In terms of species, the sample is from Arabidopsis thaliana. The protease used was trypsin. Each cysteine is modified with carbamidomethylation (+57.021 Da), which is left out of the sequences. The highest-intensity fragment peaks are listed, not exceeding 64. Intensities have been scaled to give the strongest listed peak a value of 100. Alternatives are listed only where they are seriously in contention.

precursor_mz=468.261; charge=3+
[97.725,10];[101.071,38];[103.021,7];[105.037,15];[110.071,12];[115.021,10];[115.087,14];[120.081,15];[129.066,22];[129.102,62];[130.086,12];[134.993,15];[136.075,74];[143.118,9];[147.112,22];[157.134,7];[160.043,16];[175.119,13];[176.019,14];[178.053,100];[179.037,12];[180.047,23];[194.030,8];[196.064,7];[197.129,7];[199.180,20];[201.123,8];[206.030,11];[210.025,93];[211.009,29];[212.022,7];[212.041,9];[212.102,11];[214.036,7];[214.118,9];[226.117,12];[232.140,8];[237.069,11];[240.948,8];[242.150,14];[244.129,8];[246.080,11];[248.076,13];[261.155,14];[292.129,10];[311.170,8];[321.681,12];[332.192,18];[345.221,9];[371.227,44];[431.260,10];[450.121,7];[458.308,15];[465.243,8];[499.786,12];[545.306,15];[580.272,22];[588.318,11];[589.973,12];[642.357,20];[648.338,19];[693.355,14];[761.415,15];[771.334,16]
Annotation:
y1 147.112
y2 261.155
y3 332.192
y4 431.260
y5 545.306
y6 642.357
y6^2 321.681
y9^2 499.786
b2 129.066
b3 292.129
b6 648.338
b7 761.415
y1-18 129.102
y1-17 130.086
y2-17 244.129
a2 101.071
int. PNV 311.170
Imm-Y 136.075
Interpretation: GAYLKDIPNVANK, almost certain
Modified residues: none | Calculated monoisotopic mass: 1401.7616 Da | Explained intensity: 34% | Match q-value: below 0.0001 | Measured neutral mass: 1401.761 Da | Order not fixed by the main ion series: G1-A2, K5-D6